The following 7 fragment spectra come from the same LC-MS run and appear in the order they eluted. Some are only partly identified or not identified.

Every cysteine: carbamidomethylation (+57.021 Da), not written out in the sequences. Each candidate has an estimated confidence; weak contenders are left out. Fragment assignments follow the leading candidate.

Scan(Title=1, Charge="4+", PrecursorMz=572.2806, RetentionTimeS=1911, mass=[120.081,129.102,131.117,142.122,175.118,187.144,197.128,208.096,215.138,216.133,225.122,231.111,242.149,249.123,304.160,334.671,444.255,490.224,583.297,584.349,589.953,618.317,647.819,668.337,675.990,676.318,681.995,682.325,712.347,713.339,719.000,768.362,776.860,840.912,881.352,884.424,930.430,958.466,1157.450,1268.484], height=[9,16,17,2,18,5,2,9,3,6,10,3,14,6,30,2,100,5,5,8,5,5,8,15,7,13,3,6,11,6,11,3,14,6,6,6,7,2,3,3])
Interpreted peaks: 120.081: immonium F, 225.122: b2-NH3, 242.149: b2, 444.255: y8^2+, 583.297: y10^2+, 589.953: y15^3+, 647.819: y11^2+, 681.995: y17^3+, 682.325: y17^3+ 13C, 712.347: y12^2+, 768.362: y13-NH3^2+, 776.860: y13^2+, 840.912: y14^2+, 884.424: y15^2+
Match: LQEFSKEEEYDIRTQVSAI selected as M+1
Match confidence: possible, 45%
Other possibilities: LQ(deam)EFSKEEEYDIRTQVSAI - unlikely, 10%

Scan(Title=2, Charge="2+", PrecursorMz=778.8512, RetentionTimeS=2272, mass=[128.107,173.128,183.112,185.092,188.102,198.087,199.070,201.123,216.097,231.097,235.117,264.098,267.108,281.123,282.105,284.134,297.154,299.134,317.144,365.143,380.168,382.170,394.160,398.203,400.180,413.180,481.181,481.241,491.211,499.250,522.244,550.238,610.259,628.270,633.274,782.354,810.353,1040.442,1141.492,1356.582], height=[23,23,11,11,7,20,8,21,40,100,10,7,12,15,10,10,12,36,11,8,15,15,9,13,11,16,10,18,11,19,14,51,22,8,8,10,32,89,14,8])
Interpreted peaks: 173.128: a2, 183.112: b2-H2O, 188.102: internal-TN-CO, 198.087: internal-TN-H2O, 201.123: b2, 216.097: internal-TN, 231.097: y2, 235.117: internal-HP, 267.108: internal-EH, 297.154: b3-H2O, 299.134: internal-TNT-H2O, 317.144: internal-TNT, 394.160: y3, 398.203: b4-H2O, 413.180: internal-PWE, 491.211: y4, 499.250: b5-H2O, 550.238: internal-PWEH, 610.259: y5-H2O, 628.270: y5, 810.353: internal-PWEHPY, 1040.442: y8, 1141.492: y9, 1356.582: y11
Match: VTNTTPWEHPYPD
Match confidence: confident, 99%

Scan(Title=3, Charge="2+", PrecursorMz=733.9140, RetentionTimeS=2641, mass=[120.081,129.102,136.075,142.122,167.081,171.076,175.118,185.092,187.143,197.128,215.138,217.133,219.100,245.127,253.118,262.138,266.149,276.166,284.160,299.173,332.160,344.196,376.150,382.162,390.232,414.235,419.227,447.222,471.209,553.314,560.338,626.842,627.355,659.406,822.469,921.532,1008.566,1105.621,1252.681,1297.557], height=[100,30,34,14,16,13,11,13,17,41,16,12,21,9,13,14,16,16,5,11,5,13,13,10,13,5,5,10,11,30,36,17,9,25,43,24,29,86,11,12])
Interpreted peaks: 120.081: immonium F, 129.102: y1-H2O, 136.075: immonium Y, 167.081: internal-PS-H2O, 185.092: internal-PS, 187.143: a2, 197.128: b2-H2O, 215.138: b2, 217.133: internal-FP-CO, 245.127: internal-FP, 262.138: y2, 266.149: internal-PSV-H2O, 284.160: internal-PSV, 332.160: internal-FPS, 344.196: b3-H2O, 390.232: y3, 414.235: internal-GLKD, 419.227: internal-VYVG, 447.222: internal-PSVY, 553.314: y10^2+, 560.338: y5, 626.842: y11^2+, 659.406: y6, 822.469: y7, 921.532: y8, 1008.566: y9, 1105.621: y10, 1252.681: y11
Match: ITFPSVYVGLKDK
Match confidence: confident, 99%

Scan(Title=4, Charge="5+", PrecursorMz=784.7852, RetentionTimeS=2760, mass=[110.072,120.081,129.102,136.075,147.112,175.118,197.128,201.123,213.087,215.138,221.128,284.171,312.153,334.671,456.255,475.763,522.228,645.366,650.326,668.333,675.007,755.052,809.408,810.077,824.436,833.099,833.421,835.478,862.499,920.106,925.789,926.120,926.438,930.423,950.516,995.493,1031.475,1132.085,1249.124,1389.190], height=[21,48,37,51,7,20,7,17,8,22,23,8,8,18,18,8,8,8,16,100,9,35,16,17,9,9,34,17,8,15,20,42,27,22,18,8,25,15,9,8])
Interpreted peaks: 110.072: immonium H, 120.081: immonium F, 129.102: y1-H2O, 136.075: immonium Y, 147.112: y1, 197.128: internal-IT-H2O, 213.087: internal-DP, 215.138: internal-IT, 284.171: y2, 334.671: y6^2+, 456.255: y4, 475.763: b7^2+, 522.228: internal-PDTAH, 650.326: y6-H2O, 668.333: y6, 755.052: b18^3+, 809.408: b19^3+, 833.099: b20^3+, 925.789: b22^3+, 926.120: b22^3+ 13C, 930.423: y8, 950.516: b7, 1031.475: y9, 1132.085: b18^2+, 1249.124: b20^2+
Match: RKYWTSKPEPSTREQFLQYAYDITFDPDTAHK selected as M+1
Match confidence: probable, 90%

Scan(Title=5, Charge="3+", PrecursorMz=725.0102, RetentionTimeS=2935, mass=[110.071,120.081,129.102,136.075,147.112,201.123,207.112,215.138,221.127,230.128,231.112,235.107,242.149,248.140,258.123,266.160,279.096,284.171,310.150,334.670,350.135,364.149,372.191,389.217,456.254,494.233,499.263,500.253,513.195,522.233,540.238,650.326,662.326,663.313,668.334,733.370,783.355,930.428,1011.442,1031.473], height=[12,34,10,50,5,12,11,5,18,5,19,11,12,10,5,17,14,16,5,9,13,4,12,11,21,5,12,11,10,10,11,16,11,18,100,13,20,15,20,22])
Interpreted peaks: 110.071: immonium H, 120.081: immonium F, 129.102: y1-H2O, 136.075: immonium Y, 147.112: y1, 207.112: internal-YA-CO, 215.138: internal-IT, 235.107: internal-YA, 242.149: internal-LQ, 248.140: a2, 258.123: b2-H2O, 266.160: y2-H2O, 279.096: internal-YD, 284.171: y2, 310.150: internal-TAH, 334.670: y6^2+, 350.135: internal-AYD, 364.149: internal-TFD, 372.191: b3-NH3, 389.217: b3, 456.254: y4, 499.263: b4-H2O, 500.253: b4-NH3, 513.195: internal-YAYD, 650.326: y6-H2O, 662.326: b5-H2O, 663.313: b5-NH3, 668.334: y6, 733.370: b6-H2O, 783.355: y7, 930.428: y8, 1031.473: y9
Match: QFLQYAYDITFDPDTAHK
Match confidence: probable, 90%

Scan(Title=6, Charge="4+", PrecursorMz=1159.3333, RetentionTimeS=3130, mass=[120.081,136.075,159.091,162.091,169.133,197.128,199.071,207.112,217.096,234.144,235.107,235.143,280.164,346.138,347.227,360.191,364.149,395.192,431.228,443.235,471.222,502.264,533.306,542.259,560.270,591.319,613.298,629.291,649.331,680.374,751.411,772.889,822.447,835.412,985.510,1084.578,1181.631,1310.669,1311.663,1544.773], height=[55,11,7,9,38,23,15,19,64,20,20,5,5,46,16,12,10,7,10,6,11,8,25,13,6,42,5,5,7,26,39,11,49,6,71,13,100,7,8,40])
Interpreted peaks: 120.081: immonium F, 136.075: immonium Y, 159.091: immonium W, 169.133: internal-PV-CO, 197.128: internal-PV, 207.112: internal-SF-CO, 217.096: internal-SF-H2O, 234.144: y2, 235.107: internal-SF, 346.138: internal-FSE-H2O, 347.227: y3, 360.191: internal-PVY, 364.149: internal-FSE, 431.228: internal-PVYA, 502.264: internal-PVYAA, 533.306: y4, 591.319: y10^2+, 649.331: internal-PVYAAF, 680.374: y5, 751.411: y6, 772.889: y13^2+, 822.447: y7, 985.510: y8, 1084.578: y9, 1181.631: y10, 1310.669: y11, 1311.663: y11 13C, 1544.773: y13
Match: IDFPGGILSFYGVEYDTMTLVHKFACKFSEPVYAAFWLSK
Match confidence: probable, 90%

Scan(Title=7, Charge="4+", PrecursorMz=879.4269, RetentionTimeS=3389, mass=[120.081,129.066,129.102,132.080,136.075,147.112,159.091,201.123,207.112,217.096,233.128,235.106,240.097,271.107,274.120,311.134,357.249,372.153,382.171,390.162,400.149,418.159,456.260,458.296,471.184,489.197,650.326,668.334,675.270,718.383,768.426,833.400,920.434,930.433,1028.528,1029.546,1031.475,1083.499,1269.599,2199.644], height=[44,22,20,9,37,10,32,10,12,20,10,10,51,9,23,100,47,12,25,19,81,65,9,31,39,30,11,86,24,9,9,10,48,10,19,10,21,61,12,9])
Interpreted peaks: 120.081: immonium F, 129.102: y1-H2O, 136.075: immonium Y, 147.112: y1, 159.091: immonium W, 456.260: y4, 650.326: y6-H2O, 668.334: y6, 930.433: y8, 1031.475: y9
Match: (carb)-WTSKPEPSTREQFLQYAYDITFDPDTAHK
Match confidence: possible, 60%

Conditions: Material from Homo sapiens was analysed. Frag. method: HCD.